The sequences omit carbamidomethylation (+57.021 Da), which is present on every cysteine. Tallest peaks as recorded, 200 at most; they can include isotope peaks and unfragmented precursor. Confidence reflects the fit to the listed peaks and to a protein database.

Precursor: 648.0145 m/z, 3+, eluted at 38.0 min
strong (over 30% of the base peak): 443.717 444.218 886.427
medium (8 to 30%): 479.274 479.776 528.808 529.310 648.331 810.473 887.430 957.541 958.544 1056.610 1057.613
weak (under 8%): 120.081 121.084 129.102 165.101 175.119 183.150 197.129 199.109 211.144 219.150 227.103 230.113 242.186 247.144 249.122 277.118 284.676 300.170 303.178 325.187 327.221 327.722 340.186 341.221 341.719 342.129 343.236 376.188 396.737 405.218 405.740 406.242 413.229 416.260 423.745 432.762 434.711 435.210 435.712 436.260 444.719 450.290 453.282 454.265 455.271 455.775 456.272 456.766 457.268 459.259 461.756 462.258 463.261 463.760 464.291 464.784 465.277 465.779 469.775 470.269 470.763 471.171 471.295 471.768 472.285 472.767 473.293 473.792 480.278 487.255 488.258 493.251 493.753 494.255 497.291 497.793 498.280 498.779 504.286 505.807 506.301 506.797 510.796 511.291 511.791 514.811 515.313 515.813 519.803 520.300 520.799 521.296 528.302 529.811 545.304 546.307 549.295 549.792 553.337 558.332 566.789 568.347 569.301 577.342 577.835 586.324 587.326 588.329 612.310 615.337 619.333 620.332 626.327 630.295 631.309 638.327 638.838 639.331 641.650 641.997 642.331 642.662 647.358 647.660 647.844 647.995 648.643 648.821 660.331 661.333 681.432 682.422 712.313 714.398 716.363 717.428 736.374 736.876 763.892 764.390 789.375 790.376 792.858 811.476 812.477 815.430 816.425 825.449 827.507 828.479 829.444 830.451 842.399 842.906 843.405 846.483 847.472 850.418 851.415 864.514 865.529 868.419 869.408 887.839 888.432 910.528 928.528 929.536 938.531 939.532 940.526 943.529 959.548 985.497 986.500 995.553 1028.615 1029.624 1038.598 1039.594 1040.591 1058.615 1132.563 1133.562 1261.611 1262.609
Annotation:
* 175.119 = y1 +R
* 303.178 = y2 +Q
* 416.260 = y3 +I
* 545.304 = y4 +E
* 660.331 = y5 +D
* 789.375 = y6 +E
* 886.427 = y7 +P
* 443.717 = y7^2
* 985.497 = y8 +V
* 493.251 = y8^2
* 1132.563 = y9 +F
* 566.789 = y9^2
* 1261.611 = y10 +E
* 631.309 = y10^2
* 736.374 = y12^2 +PI
* 242.186 = b2 +KL
* 343.236 = b3 +T
* 471.295 = b4 +Q
* 568.347 = b5 +P
* 284.676 = b5^2
* 681.432 = b6 +I
* 341.221 = b6^2
* 810.473 = b7 +E
* 405.740 = b7^2
* 957.541 = b8 +F
* 479.274 = b8^2
* 1056.610 = b9 +V
* 528.808 = b9^2
* 763.892 = b13^2
* 868.419 = y7-H2O
* 869.408 = y7-NH3
* 434.711 = y7-H2O^2
* 453.282 = b4-H2O
* 454.265 = b4-NH3
* 396.737 = b7-H2O^2
* 939.532 = b8-H2O
* 470.269 = b8-H2O^2
* 470.763 = b8-NH3^2
* 1038.598 = b9-H2O
* 519.803 = b9-H2O^2
* 520.300 = b9-NH3^2
* 1028.615 = a9
* 183.150 = PI-CO internal
* 197.129 = VP internal
* 199.109 = PE-CO internal
* 211.144 = PI internal
* 219.150 = FV-CO internal
* 227.103 = PE internal
* 230.113 = TQ internal
* 247.144 = FV internal
* 249.122 = EF-CO internal
* 277.118 = EF internal
* 340.186 = PIE internal
* 342.129 = PED internal
* 376.188 = EFV internal
* 471.171 = PEDE internal
* 487.255 = PIEF internal
* 586.324 = PIEFV internal
* 712.313 = PEDEIQ internal
* 120.081 = imm. F
* 121.084 = imm. F iso1
* 406.242 = b7^2 iso1
* 435.210 = y7-H2O^2 iso1
* 435.712 = y7-H2O^2 iso2
* 444.218 = y7^2 iso1
* 444.719 = y7^2 iso2
* 455.271 = b4-NH3 iso1
* 479.776 = b8^2 iso1
* 480.278 = b8^2 iso2
* 488.258 = PIEF internal iso1
* 493.753 = y8^2 iso1
* 494.255 = y8^2 iso2
* 520.799 = b9-NH3^2 iso1
* 521.296 = b9-NH3^2 iso2
* 529.310 = b9^2 iso1
* 529.811 = b9^2 iso2
* 546.307 = y4 iso1
* 587.326 = PIEFV internal iso1
* 588.329 = PIEFV internal iso2
* 661.333 = y5 iso1
* 736.876 = y12^2 iso1
* 764.390 = b13^2 iso1
* 790.376 = y6 iso1
* 811.476 = b7 iso1
* 812.477 = b7 iso2
* 887.430 = y7 iso1
* 888.432 = y7 iso2
* 958.544 = b8 iso1
* 959.548 = b8 iso2
* 986.500 = y8 iso1
* 1029.624 = a9 iso1
* 1039.594 = b9-H2O iso1
* 1040.591 = b9-H2O iso2
* 1057.613 = b9 iso1
* 1058.615 = b9 iso2
* 1133.562 = y9 iso1
* 1262.609 = y10 iso1
Candidates, best first:
  KLTQPIEFVPEDEIQR, probability 99%
Formula: C87H140N22O28; Precursor mass error: +0.5 ppm; Explained intensity: 86%; Order not fixed by the main ion series: K1-L2

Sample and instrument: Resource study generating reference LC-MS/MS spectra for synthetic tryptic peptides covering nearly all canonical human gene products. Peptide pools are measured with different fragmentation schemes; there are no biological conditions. Experimental condition: run type: standard. Fragmentation was carried out by HCD. No biological sample was used; the peptides were synthesised.